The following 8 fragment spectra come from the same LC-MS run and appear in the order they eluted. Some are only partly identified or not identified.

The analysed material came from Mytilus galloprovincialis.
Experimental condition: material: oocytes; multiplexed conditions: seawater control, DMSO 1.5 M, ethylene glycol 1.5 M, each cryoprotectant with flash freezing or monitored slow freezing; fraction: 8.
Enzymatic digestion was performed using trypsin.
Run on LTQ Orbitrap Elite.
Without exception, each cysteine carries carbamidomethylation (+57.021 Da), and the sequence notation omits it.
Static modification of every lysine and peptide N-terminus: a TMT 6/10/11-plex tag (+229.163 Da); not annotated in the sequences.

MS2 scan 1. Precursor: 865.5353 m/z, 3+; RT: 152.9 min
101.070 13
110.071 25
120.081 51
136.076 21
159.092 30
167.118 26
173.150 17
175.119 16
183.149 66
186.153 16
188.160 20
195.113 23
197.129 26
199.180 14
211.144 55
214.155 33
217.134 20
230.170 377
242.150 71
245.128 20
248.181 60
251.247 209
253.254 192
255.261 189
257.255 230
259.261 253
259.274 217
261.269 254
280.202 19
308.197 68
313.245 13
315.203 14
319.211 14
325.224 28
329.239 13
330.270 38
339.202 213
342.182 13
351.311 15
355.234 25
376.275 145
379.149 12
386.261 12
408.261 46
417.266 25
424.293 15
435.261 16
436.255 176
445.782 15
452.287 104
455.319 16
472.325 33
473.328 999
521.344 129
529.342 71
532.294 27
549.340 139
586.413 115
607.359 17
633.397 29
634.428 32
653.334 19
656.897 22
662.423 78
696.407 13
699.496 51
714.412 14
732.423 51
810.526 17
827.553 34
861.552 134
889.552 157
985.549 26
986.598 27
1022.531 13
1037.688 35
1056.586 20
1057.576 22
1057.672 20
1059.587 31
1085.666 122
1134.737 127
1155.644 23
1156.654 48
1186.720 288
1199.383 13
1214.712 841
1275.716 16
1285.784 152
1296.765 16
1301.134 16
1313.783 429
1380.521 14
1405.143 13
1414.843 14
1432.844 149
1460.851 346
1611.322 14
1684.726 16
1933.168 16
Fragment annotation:
  376.28 y1 +K
  473.33 y2 +P
  586.41 y3 +I
  699.50 y4 +L
  827.55 y5 +Q
  1037.69 y7 +PL
  1134.74 y8 +P
  532.29 b3 +SQS
  889.55 b4 +K
  986.60 b5 +P
  1085.67 b6 +V
  1214.71 b7 +E
  1313.78 b8 +V
  1460.85 b9 +F
  455.32 y2-18
  810.53 y5-17
  1296.77 b8-17
  417.27 a2
  861.55 a4
  1057.67 a6
  1186.72 a7
  1285.78 a8
  167.12 internal PP-28
  183.15 internal PL-28
  195.11 internal PP
  197.13 internal PV
  211.14 internal PL
  214.16 internal LQ-28
  217.13 internal FP-28
  242.15 internal LQ
  245.13 internal FP
  308.20 internal PPL
  339.20 internal PLQ
  342.18 internal FPP
  355.23 internal LQL
  436.26 internal PPLQ
  452.29 internal PLQL
  549.34 internal PPLQL
  662.42 internal PPLQLI
  101.07 imm Q
  120.08 imm F
  230.17 tag ion
Peptide call: SQSKPVEVFPPLQLIPK
How sure: very strong, 99%
Could also be: none close
Elemental formula: C114[13C]12H207N24[15N]3O30
Calculated monoisotopic mass: 2593.5816 Da
Cleavages seen: 13 of 16
Species: Mytilus galloprovincialis

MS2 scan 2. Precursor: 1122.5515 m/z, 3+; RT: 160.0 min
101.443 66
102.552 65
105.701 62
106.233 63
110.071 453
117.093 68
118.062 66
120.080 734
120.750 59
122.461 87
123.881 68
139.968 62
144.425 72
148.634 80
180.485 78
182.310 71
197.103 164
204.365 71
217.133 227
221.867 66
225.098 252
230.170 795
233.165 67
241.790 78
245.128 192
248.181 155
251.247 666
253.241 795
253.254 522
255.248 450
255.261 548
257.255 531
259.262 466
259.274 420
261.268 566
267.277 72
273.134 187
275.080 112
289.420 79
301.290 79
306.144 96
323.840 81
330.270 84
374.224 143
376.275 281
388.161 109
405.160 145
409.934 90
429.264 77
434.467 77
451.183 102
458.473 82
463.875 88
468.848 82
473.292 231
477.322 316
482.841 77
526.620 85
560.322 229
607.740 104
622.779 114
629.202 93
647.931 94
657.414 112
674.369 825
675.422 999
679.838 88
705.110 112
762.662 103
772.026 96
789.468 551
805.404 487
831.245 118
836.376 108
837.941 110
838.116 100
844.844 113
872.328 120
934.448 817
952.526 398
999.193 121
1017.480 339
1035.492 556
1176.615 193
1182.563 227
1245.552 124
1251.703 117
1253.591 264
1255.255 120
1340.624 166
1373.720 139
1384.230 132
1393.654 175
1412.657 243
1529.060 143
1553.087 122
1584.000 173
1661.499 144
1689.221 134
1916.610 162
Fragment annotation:
  376.28 y1 +K
  477.32 y2 +T
  675.42 y4 +PT
  789.47 y5 +N
  952.53 y6 +Y
  1176.62 y8 +SH
  374.22 b2 +GS
  473.29 b3 +V
  560.32 b4 +S
  674.37 b5 +N
  805.40 b6 +M
  934.45 b7 +E
  1035.49 b8 +T
  1182.56 b9 +F
  1253.59 b10 +A
  1340.62 b11 +S
  657.41 y4-18
  1017.48 b8-18
  1393.65 b12-18
  306.14 internal FAS
  388.16 internal SHY
  405.16 internal CPF
  110.07 imm H
  120.08 imm F
  230.17 tag ion
Peptide call: GSVSNMETFASAFNCPFISHYNPTTK
How sure: very strong, 99%
Could also be: none close
Elemental formula: C144[13C]8H227N35[15N]2O45S2
Calculated monoisotopic mass: 3364.6262 Da
Cleavages seen: 16 of 25
Species: Mytilus galloprovincialis

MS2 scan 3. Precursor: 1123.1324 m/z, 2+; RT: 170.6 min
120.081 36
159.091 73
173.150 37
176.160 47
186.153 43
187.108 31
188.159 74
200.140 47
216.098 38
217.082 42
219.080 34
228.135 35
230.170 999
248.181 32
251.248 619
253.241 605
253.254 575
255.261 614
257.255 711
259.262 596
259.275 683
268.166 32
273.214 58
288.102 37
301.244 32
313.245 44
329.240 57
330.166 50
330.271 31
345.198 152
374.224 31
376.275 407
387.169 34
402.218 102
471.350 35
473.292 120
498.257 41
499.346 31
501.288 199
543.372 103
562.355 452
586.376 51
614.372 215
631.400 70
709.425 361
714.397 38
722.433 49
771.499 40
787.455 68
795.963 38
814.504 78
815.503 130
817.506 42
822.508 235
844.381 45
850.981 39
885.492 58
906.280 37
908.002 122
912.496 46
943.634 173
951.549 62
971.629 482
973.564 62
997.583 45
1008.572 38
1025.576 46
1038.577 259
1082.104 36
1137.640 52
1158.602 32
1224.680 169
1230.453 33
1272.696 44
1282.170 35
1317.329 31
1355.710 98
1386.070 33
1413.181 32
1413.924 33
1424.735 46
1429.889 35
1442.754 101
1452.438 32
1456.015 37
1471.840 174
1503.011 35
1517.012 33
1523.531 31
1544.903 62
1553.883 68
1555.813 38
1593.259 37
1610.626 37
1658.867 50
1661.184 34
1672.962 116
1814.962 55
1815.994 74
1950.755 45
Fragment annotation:
  376.28 y1 +K
  973.56 y7
  329.24 b1 +V
  543.37 b3 +LT
  1272.70 b9
  301.24 a1
  159.09 imm W
  230.17 tag ion
Peptide call: VLTLNCWGVPVAVACK
How sure: weak, 45%
Could also be: anything else, weak, 55%
Further peaks fit a co-eluting peptide: DGVLKPSTTNTQNLSMSVSELFWK/3 at m/z 1123.95, with b2 402.22, b3 501.29, y2 562.36, b4 614.37, y3 709.43, y4 822.51, y5 951.55, b5 971.63, y6 1038.58, y8 1224.68, y10 1442.75

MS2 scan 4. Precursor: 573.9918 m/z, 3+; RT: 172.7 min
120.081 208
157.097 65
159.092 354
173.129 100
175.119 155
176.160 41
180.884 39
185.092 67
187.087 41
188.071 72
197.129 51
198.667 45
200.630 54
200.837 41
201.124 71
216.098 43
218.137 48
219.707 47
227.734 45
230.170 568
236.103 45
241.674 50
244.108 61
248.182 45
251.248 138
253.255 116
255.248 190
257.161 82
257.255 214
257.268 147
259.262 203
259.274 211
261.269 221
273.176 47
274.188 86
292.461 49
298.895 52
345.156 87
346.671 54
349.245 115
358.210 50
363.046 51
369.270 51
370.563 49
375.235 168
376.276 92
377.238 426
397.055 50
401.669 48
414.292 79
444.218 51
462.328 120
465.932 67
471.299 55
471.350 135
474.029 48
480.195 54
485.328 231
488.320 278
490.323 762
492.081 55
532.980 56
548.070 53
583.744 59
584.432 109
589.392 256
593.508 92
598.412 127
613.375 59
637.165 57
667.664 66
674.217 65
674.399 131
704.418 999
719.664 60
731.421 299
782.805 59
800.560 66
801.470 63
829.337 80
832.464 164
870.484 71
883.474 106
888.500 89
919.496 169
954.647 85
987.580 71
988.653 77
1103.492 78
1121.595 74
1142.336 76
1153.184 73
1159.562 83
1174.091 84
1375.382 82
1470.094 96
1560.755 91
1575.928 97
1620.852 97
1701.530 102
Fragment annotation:
  175.12 y1 +R
  274.19 y2 +V
  375.24 y3 +T
  488.32 y4 +I
  674.40 y5 +W
  731.42 y6 +G
  832.46 y7 +T
  919.50 y8 +S
  377.24 b1 +F
  490.32 b2 +L
  589.39 b3 +V
  704.42 b4 +D
  801.47 b5 +P
  888.50 b6 +S
  257.16 y2-17
  358.21 y3-17
  870.48 b6-18
  349.25 a1
  462.33 a2
  157.10 internal PS-28
  173.13 internal TV-28
  185.09 internal PS
  201.12 internal TV
  244.11 internal GW
  345.16 internal TGW
  120.08 imm F
  159.09 imm W
  230.17 tag ion
Peptide call: FLVDPSTGWITVR
How sure: very strong, 99%
Could also be: none close
Elemental formula: C78[13C]4H127N18[15N]O21
Calculated monoisotopic mass: 1718.9558 Da
Cleavages seen: 12 of 12
Species: Mytilus galloprovincialis

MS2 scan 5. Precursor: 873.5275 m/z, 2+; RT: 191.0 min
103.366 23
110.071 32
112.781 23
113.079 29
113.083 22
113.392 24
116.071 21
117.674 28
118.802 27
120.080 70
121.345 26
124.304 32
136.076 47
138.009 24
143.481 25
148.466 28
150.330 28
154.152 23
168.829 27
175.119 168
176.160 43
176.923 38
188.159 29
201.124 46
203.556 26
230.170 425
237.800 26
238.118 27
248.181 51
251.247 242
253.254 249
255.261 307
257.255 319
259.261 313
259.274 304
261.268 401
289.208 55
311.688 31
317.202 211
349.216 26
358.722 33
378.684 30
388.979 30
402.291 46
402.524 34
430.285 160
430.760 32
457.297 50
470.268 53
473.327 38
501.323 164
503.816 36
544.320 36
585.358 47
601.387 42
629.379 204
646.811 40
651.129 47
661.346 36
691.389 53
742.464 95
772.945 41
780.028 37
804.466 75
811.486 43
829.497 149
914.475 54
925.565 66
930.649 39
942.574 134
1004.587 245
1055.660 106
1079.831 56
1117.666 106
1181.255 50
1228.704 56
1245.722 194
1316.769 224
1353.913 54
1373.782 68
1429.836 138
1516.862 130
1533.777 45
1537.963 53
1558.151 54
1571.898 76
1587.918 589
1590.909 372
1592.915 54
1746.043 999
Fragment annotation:
  175.12 y1 +R
  544.32 y5
  691.39 y6 +F
  804.47 y7 +L
  1004.59 y9 +SL
  1117.67 y10 +L
  1245.72 y11 +Q
  1316.77 y12 +A
  1429.84 y13 +L
  317.20 b1 +S
  430.29 b2 +L
  501.32 b3 +A
  629.38 b4 +Q
  742.46 b5 +L
  829.50 b6 +S
  942.57 b7 +L
  1055.66 b8 +L
  1373.78 b11 +FGN
  470.27 y4-17
  1228.70 y11-17
  811.49 b6-18
  925.57 b7-17
  289.21 a1
  402.29 a2
  473.33 a3
  601.39 a4
  1746.04 parent
  120.08 imm F
  230.17 tag ion
Peptide call: SLAQLSLLFGNVVR
How sure: very strong, 99%
Could also be: none close
Elemental formula: C77[13C]4H137N20[15N]O21
Calculated monoisotopic mass: 1745.0402 Da
Cleavages seen: 11 of 13
Species: Mytilus galloprovincialis

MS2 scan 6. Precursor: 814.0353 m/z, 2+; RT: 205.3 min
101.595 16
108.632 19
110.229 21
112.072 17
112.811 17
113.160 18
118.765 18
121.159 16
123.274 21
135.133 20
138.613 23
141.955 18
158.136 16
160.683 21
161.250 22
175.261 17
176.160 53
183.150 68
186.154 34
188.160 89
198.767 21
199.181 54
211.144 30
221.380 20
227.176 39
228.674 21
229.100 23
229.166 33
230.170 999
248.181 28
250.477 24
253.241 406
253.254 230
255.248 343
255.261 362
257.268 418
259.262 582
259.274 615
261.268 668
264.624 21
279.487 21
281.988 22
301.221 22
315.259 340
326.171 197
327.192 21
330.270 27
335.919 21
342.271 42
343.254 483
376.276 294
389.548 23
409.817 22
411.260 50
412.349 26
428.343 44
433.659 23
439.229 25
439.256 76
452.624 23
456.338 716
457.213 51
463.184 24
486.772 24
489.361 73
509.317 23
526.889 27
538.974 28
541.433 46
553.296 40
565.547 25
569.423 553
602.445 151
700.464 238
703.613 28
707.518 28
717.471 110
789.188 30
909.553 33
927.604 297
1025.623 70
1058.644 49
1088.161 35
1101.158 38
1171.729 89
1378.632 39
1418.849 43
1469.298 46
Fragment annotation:
  376.28 y1 +K
  489.36 y2 +L
  602.45 y3 +L
  717.47 y4 +D
  927.60 y6 +PI
  1058.64 y7 +M
  1171.73 y8 +L
  343.25 b1 +I
  456.34 b2 +L
  569.42 b3 +L
  700.46 b4 +M
  1025.62 b7 +PID
  315.26 a1
  428.34 a2
  541.43 a3
  326.17 internal PID
  439.26 internal PIDL
  457.21 internal MPID
  230.17 tag ion
Peptide call: ILLMPIDLLK
How sure: very strong, 99%
Could also be: none close
Elemental formula: C72[13C]8H141N13[15N]2O17S
Calculated monoisotopic mass: 1626.0560 Da
Cleavages seen: 8 of 9
Species: Mytilus galloprovincialis

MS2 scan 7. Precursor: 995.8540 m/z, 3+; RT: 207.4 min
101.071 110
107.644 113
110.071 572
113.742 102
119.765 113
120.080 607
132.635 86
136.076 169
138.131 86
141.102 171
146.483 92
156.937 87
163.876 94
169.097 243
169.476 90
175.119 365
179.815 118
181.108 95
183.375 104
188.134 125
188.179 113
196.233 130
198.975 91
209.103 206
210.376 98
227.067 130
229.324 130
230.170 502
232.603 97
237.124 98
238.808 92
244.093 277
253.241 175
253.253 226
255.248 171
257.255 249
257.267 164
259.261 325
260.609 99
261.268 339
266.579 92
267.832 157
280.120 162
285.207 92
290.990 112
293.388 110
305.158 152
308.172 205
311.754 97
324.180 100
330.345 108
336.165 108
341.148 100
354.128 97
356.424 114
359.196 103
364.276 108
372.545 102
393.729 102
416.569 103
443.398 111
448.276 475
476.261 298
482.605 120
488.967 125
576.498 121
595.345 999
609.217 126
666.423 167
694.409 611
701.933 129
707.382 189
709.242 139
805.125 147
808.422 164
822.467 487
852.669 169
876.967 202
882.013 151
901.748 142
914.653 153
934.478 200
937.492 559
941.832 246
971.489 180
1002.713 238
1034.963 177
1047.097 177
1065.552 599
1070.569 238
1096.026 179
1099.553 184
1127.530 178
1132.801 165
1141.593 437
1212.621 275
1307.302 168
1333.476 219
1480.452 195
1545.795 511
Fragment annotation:
  175.12 y1 +R
  707.38 y6
  808.42 y7 +T
  971.49 y8 +Y
  1070.57 y9 +V
  1141.59 y10 +A
  1545.80 y14
  448.28 b2 +FA
  595.35 b3 +F
  694.41 b4 +V
  822.47 b5 +Q
  937.49 b6 +D
  1065.55 b7 +Q
  1212.62 b8 +F
  308.17 internal AVH
  476.26 internal PAVHA
  101.07 imm Q
  110.07 imm H
  120.08 imm F
  136.08 imm Y
  230.17 tag ion
Peptide call: FAFVQDQFVEPAVHAVYTYANALR
How sure: very strong, 99%
Could also be: none close
Elemental formula: C138[13C]4H206N33[15N]O37
Calculated monoisotopic mass: 2984.5388 Da
Cleavages seen: 14 of 23
Species: Mytilus galloprovincialis

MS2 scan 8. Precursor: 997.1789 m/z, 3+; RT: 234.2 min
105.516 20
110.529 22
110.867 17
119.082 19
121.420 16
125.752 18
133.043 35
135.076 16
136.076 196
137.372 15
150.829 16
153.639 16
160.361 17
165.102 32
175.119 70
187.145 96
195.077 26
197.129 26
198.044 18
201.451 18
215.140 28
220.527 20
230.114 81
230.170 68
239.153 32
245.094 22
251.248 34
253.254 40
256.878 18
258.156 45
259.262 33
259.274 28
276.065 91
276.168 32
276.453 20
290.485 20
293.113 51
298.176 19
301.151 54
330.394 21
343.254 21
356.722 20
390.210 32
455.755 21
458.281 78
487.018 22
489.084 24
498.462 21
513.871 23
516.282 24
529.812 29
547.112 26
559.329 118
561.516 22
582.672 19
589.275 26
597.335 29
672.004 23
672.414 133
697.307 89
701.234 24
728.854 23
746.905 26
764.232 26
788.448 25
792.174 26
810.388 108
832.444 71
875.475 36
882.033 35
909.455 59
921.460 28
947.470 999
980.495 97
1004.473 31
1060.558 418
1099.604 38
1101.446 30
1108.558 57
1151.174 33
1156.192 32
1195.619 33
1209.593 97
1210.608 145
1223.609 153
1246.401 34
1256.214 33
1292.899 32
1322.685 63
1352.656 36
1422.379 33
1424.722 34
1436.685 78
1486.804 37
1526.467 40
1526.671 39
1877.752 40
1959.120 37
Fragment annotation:
  175.12 y1 +R
  276.17 y2 +T
  390.21 y3 +N
  697.31 y5 +FC
  810.39 y6 +I
  909.46 y7 +V
  980.50 y8 +A
  1108.56 y9 +Q
  1209.59 y10 +T
  1322.69 y11 +I
  343.25 b1 +L
  458.28 b2 +D
  559.33 b3 +T
  672.41 b4 +L
  832.44 b5 +C
  947.47 b6 +D
  1060.56 b7 +L
  1223.61 b8 +Y
  1352.66 b9 +E
  258.16 y2-18
  1195.62 a8
  187.15 internal TL-28
  197.13 internal TL-18
  215.14 internal TL
  230.11 internal TQ
  276.07 internal CD
  293.11 internal YE
  301.15 internal TQA
  133.04 imm C(cam)
  136.08 imm Y
  230.17 tag ion
Peptide call: LDTLCDLYETLTITQAVIFCNTR
How sure: very strong, 99%
Could also be: none close
Elemental formula: C128[13C]4H214N31[15N]O42S2
Calculated monoisotopic mass: 2988.5139 Da
Cleavages seen: 19 of 22
Species: Mytilus galloprovincialis